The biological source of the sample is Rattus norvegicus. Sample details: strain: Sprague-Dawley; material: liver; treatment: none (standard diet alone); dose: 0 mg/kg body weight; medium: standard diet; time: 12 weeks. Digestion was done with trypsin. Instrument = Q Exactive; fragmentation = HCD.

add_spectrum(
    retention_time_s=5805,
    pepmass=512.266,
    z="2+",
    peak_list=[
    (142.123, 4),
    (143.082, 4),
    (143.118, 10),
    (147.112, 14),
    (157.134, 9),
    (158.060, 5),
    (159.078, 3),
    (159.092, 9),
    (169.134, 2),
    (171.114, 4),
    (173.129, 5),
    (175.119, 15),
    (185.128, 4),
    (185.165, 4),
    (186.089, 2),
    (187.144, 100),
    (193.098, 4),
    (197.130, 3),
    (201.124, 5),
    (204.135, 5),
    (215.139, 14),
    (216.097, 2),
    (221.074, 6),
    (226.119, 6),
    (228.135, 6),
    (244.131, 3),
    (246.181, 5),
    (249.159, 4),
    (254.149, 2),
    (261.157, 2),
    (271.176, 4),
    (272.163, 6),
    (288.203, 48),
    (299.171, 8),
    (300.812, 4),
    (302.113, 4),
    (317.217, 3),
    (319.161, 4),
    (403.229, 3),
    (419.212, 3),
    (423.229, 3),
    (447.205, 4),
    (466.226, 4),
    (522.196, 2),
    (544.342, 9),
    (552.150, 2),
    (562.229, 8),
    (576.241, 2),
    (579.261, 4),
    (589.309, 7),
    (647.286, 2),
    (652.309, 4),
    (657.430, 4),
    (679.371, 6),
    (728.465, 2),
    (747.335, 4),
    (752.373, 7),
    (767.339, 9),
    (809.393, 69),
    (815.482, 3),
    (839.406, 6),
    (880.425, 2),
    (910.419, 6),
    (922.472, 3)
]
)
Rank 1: TLGYWDIR - high
Molecular formula: C48H70N12O13; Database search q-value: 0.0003; Measured neutral mass: 1022.517 Da; Residues whose order the peaks leave open: none
Peak annotations: int. LG-CO = 143.118 | imm W = 159.092 | int. LG = 171.114 | y1 = 175.119 | a2 = 187.144 | b2-H2O = 197.130 | b2 = 215.139 | b3-H2O = 254.149 | y2-NH3 = 271.176 | b3 = 272.163 | y2 = 288.203 | int. WD = 302.113 | y3 = 403.229 | int. GYWD = 522.196 | y4 = 589.309 | y5 = 752.373 | y6 = 809.393 | y7 = 922.472